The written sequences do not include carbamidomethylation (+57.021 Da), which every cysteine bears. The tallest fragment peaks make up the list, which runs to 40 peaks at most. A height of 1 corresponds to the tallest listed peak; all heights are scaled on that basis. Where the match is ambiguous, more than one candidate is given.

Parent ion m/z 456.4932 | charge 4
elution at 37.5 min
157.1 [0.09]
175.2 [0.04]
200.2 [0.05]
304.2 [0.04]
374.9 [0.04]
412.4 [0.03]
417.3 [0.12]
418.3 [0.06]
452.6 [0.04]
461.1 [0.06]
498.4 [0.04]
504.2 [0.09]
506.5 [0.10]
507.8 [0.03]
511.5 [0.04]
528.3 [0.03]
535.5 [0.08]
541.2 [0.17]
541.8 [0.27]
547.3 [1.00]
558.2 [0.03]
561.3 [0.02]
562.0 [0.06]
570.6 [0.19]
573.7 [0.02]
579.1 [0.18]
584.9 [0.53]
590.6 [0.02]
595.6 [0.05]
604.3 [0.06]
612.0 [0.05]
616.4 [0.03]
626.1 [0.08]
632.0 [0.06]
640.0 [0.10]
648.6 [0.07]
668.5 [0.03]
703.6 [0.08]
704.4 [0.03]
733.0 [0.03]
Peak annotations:
mz,ion
175.2,y1 +R
304.2,y2 +E
417.3,y3 +L
616.4,y5 +AQ
504.2,y12+++
547.3,y13+++ +E
584.9,y14+++ +L
511.5,b8++
640.0,b11++ +VSA
528.3,y4-NH3
541.2,y13-H2O+++
157.1,a2 or y1-H2O
703.6,y6 or b12++
Candidates:
* ALEEERRHVSAQLER, 99%
Precursor mass error: -0.5 ppm
Matched intensity: 57%
Cleavages seen: 9 of 14
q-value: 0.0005
Taxon: Pogona vitticeps

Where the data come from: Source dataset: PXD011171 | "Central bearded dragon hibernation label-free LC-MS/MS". The sample was obtained from Pogona vitticeps. Digest: trypsin. Mass spectrometer: Orbitrap Fusion Lumos. Fragment masses are of low resolution, good to about 0.5 m/z.